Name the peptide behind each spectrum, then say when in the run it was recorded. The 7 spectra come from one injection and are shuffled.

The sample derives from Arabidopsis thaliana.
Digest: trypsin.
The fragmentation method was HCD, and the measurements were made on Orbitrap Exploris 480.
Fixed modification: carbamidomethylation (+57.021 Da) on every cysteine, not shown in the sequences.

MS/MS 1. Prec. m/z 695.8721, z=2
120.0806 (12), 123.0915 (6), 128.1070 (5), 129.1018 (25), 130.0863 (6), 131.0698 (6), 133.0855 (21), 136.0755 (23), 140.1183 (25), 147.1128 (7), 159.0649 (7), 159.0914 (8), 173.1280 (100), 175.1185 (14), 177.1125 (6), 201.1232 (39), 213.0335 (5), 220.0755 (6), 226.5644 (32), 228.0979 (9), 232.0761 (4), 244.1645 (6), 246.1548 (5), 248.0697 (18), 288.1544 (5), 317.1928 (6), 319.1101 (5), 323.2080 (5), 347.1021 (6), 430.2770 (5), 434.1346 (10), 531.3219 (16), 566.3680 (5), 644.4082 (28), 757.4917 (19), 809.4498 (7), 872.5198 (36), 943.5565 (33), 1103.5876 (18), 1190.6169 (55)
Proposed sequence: TVSCADILTLAAR (almost certain)
Peak identities: a2 at 173.13; y1 at 175.12; b2 at 201.12; int. SC-28 at 220.08; int. CA at 232.08; y2 at 246.15; int. SC at 248.07; b3 at 288.15; y3 at 317.19; int. CAD at 347.10; y4 at 430.28; int. SCAD at 434.13; y5 at 531.32; y6 at 644.41; y7 at 757.49; y8 at 872.52; y9 at 943.56; y10 at 1103.59; y11 at 1190.62
Elution time: 64.4 minutes

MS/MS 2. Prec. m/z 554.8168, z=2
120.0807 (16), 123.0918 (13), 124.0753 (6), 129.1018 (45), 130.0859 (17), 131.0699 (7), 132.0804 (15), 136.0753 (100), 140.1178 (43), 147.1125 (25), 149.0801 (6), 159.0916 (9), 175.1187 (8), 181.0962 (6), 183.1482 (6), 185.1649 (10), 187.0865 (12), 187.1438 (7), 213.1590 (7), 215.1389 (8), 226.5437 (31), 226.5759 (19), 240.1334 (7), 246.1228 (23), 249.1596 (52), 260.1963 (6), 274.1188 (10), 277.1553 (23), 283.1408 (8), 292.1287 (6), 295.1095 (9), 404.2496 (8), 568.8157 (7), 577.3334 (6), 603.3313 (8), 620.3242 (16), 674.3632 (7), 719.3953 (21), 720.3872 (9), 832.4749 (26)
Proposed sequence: YLIVTDGTVK (almost certain)
Peak identities: y1-18 at 129.10; y1-17 at 130.09; imm. Y at 136.08; y1 at 147.11; int. IV-28 at 185.16; int. IV at 213.16; a2 at 249.16; b2 at 277.16; y4 at 404.25; y6 at 620.32; y7 at 719.40; y8 at 832.47
Elution time: 42.7 minutes

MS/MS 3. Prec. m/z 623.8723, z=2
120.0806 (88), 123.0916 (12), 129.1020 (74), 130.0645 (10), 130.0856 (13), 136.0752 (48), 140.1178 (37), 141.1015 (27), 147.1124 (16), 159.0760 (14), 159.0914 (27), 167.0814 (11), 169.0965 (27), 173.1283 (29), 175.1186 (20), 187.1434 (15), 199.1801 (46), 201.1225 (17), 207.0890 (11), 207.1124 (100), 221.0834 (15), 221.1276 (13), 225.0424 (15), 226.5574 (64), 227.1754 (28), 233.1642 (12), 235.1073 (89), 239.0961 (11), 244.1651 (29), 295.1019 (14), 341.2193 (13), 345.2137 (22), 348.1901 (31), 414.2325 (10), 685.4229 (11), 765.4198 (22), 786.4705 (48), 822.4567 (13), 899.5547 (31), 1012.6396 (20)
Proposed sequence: SFLITIQVTPK (highly likely) / SFLLTIQVTPK (less likely)
The I/L forms fit the peaks equally well.
Peak identities (first sequence): imm. F at 120.08; y1-18 at 129.10; y1-17 at 130.09; y1 at 147.11; int. VT-28 at 173.13; int. LI-28 at 199.18; int. VT at 201.12; a2 at 207.11; int. LI at 227.18; b2 at 235.11; y2 at 244.17; int. IQV at 341.22; y3 at 345.21; b3 at 348.19; y6 at 685.42; y7 at 786.47; y8 at 899.55; y9 at 1012.64
Elution time: 71.8 minutes

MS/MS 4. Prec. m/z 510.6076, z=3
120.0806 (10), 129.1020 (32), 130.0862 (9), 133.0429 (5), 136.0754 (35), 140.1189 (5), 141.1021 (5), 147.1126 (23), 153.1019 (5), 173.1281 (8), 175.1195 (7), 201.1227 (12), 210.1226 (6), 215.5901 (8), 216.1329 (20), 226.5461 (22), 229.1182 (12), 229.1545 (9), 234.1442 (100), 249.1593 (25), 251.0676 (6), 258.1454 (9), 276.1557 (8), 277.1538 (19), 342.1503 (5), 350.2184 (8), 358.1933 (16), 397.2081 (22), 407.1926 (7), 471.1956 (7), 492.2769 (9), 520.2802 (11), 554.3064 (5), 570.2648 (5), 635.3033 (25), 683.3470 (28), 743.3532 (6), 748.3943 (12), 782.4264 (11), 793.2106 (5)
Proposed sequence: VIHGFEVLDIMEK (almost certain)
Peak identities: imm. F at 120.08; y1-18 at 129.10; y1-17 at 130.09; y1 at 147.11; y2-18 at 258.15; y2 at 276.16; b3 at 350.22; y3 at 407.19; int. HGFE at 471.20; y4 at 520.28; b5 at 554.31; y5 at 635.30; b6 at 683.35; y6 at 748.39; b7 at 782.43
Elution time: 73.3 minutes

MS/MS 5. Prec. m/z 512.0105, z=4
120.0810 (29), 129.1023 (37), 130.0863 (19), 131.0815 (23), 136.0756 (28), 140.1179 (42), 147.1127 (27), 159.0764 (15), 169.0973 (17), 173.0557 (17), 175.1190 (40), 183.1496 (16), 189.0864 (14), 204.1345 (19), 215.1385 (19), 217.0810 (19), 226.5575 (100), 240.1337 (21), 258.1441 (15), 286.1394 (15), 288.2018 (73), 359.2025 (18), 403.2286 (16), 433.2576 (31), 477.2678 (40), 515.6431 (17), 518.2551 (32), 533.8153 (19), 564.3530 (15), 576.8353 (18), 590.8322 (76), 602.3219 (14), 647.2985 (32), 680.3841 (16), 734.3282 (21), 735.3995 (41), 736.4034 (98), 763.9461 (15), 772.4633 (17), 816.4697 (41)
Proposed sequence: RLYVGNLHINMSEDDLR (almost certain)
Peak identities: imm. Y at 136.08; y1 at 175.12; y2 at 288.20; y3 at 403.23; b3 at 433.26; b8(2+) at 477.27; y4 at 518.26; b9(2+) at 533.82; b10(2+) at 590.83; y5 at 647.30; y6 at 734.33; b7 at 816.47
Elution time: 55.6 minutes

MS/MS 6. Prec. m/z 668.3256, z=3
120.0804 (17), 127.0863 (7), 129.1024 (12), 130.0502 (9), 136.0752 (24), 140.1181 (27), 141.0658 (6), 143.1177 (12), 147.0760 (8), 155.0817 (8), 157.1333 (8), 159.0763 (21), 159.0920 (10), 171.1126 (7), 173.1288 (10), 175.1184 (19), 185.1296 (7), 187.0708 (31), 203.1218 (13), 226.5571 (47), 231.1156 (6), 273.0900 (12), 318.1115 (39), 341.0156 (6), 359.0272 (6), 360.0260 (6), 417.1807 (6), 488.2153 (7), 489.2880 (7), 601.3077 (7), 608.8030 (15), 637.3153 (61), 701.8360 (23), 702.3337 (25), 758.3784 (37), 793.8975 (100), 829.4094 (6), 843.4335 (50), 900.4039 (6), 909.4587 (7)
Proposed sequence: DAMVALEGPSWEVETGRR (almost certain)
Peak identities: int. GP-28 at 127.09; int. VA-28 at 143.12; int. GP at 155.08; int. AL-28 at 157.13; a2 at 159.08; imm. W at 159.09; int. VA at 171.11; y1 at 175.12; int. AL at 185.13; b2 at 187.07; int. MV-28 at 203.12; int. MV at 231.12; b3 at 318.11; b4 at 417.18; b5 at 488.22; y4 at 489.29; y10(2+) at 608.80; y11(2+) at 637.32; y12(2+) at 701.84; y12(2+) iso1 at 702.33; y13(2+) at 758.38; y14(2+) at 793.90; y7-17 at 829.41; y15(2+) at 843.43
Elution time: 62.7 minutes

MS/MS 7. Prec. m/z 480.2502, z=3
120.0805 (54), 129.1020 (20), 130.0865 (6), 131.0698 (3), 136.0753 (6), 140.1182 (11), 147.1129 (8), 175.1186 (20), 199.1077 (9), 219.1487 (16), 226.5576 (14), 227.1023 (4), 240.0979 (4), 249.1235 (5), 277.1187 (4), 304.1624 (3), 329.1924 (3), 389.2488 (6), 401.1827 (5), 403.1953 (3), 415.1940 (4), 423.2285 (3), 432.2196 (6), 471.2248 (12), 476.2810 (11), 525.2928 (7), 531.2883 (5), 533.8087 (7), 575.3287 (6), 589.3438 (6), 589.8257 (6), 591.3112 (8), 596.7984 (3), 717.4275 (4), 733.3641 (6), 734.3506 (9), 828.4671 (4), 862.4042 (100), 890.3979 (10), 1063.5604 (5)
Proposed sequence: VFESMQQLSNKK (almost certain)
Peak identities: imm. F at 120.08; y1-18 at 129.10; y1-17 at 130.09; y1 at 147.11; a2 at 219.15; y3 at 389.25; y4 at 476.28; y10(2+) at 596.80; y6 at 717.43; y7-17 at 828.47; y9 at 1063.56
Elution time: 30.0 minutes